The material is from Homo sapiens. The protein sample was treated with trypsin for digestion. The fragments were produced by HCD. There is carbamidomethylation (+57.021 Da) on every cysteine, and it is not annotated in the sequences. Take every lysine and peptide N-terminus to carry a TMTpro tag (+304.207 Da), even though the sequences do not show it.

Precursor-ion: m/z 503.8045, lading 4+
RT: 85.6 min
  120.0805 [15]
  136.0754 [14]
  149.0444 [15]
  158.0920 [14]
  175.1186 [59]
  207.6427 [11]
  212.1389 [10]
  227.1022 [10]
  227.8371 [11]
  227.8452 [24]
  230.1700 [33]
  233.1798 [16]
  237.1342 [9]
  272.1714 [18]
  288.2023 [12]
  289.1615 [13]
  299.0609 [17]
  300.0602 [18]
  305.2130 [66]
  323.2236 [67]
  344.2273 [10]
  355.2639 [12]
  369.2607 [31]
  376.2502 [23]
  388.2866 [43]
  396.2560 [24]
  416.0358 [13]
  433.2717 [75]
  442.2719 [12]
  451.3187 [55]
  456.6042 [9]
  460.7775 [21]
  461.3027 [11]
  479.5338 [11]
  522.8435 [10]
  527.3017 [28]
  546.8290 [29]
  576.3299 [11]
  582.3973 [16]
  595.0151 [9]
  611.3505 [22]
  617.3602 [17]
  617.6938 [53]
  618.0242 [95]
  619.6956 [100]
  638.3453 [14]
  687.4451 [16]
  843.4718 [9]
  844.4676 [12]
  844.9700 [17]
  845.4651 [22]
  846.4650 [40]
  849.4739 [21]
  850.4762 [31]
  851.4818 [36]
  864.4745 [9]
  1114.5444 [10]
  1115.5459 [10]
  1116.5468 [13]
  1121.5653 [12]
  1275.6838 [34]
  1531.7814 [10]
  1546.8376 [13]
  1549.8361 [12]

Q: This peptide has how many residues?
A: 9 amino acid residues.

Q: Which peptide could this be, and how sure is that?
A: {"KPEEESPRK": "99%"}

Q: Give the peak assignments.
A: {"intact tag": 305.2130, "y3-NH3^2": 344.2273, "b1^2": 369.2607, "y4^2": 396.2560, "y1": 451.3187, "y5^2": 460.7775, "b4^2": 546.8290, "b5^2": 611.3505, "y8^2": 638.3453, "y3-NH3": 687.4451, "y8": 1275.6838}

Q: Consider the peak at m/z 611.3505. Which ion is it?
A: m/z 611.3505, ion b5^2, the first 5 residues (KPEEE), charge 2+.

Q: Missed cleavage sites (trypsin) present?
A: 1 missed: after R8.

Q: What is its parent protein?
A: Nuclear autoantigenic sperm protein (NASP, P49321), residues 721 to 729.